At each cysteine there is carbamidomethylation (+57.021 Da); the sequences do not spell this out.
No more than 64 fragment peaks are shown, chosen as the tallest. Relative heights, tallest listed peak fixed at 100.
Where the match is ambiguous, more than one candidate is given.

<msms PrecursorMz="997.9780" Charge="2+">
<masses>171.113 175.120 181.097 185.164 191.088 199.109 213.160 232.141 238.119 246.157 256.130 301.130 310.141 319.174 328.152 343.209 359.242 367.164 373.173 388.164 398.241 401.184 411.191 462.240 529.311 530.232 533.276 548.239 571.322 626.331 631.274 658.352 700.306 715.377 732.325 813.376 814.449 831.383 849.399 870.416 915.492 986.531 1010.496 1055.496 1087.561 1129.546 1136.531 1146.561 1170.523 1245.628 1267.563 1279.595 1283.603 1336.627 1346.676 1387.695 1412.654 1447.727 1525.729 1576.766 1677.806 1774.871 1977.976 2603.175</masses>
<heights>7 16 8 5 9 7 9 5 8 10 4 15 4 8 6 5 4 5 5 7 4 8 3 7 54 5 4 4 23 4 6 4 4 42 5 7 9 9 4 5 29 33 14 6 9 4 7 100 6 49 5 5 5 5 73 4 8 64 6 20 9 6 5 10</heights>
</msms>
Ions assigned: 1146.56 (y11) | 1346.68 (y13) | 1447.73 (y14) | 529.31 (y5) | 1245.63 (y12) | 715.38 (y7) | 986.53 (y10) | 915.49 (y9) | 1576.77 (y15) | 175.12 (y1) | 814.45 (y8) | 831.38 (b8-H2O) | 1677.81 (y16) | 181.10 (internal PT-H2O) | 319.17 (y3) | 238.12 (internal GPT-H2O) | 401.18 (b4-H2O) | 171.11 (internal PT-CO) | 199.11 (internal PT) | 631.27 (b6-H2O) | 1774.87 (y17) | 328.15 (internal PTE) | 232.14 (y2) | 732.33 (b7-H2O) | 658.35 (y6) | 310.14 (internal PTE-H2O) | 256.13 (internal GPT) | 548.24 (b5) | 849.40 (b8)
Candidate peptides:
1. YGPTETTVCATVGEPLSGR, secure, 99%
PTMs: only the fixed ones | Precursor mass error: -0.0 ppm | Explained intensity: 72% | Bonds covered: 16 of 18 | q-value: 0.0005 | Source protein: Tyrocidine synthase 3 (tycC3, A0ABY3YY77) | Residues: 280-298 | Species: Streptomyces rimosus | Residues whose order the peaks leave open: Y1-G2, P15-L16

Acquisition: Derived from Streptomyces rimosus subsp. rimosus. Multi-omics comparison of wild-type Streptomyces rimosus with a classical-mutagenesis oxytetracycline hyperproducer, and a derivative in which the oxytetracycline cluster was deleted, grown in mannitol minimal medium. Label-free proteomes were taken during the oxytetracycline production phase (24 h) in biological triplicates. The runs here are MaxQuant peak-list partitions that each contain spectra from all samples. Experimental condition: material: cells. Digestion enzyme: trypsin. Spectra were acquired on Q Exactive HF. Note that fragments of known charge are reported as if singly charged.